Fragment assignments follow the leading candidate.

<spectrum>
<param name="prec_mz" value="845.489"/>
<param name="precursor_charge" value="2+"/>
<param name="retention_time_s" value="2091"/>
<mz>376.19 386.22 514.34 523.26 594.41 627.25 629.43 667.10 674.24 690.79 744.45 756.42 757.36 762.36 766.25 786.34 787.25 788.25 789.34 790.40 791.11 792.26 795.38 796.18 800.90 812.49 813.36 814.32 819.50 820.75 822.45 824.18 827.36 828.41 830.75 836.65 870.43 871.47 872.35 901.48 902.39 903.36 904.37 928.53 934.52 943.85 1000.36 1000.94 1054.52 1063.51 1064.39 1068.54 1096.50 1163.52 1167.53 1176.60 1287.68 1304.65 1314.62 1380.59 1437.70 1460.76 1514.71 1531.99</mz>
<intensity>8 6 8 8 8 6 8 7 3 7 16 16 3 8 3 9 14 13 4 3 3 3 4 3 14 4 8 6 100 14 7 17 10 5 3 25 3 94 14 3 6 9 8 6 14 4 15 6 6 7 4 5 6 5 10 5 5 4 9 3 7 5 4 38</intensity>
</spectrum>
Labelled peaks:
  376.19 y1 +K(tmt)
  523.26 y2 +F
  594.41 y3 +A
  762.36 y5 +PA
  819.50 y6 +G
  934.52 y7 +D
  1063.51 y8 +E
  1176.60 y9 +L
  1304.65 y10 +Q
  386.22 b2 +(tmt)-GV
  514.34 b3 +Q
  627.25 b4 +L
  756.42 b5 +E
  871.47 b6 +D
  928.53 b7 +G
  1096.50 b9 +PA
  1167.53 b10 +A
  1314.62 b11 +F
  744.45 y5-H2O
  1287.68 y10-NH3
  1068.54 a9
  836.65 p-H2O^2
  757.36 b5 M+1
  872.35 b6 M+1
  1064.39 y8 M+1
Potential peptides:
- (tmt)-GVQLEDGPAAFK(tmt) (0.99)
Mods: a TMT 6/10/11-plex tag on the N-terminus and a TMT 6/10/11-plex tag on K12 | Molecular formula: C71[13C]8H126N16[15N]2O22 | Theoretical neutral mass: 1688.9503 Da | Observed mass: 1688.963 Da | Order taken from the database: G1-V2, P8-A9

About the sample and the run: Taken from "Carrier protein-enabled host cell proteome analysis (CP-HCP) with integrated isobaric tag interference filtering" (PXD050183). Sample organism: Escherichia coli. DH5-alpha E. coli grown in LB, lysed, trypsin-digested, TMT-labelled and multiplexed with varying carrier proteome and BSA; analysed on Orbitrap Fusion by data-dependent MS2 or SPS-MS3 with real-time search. Sample conditions: strain: DH5-alpha; material: cell lysate digest; medium: LB broth. The peptides come from proteins digested with trypsin. Recorded with CID fragmentation (instrument: Orbitrap Fusion). Fragment masses are of low resolution, good to about 0.5 m/z.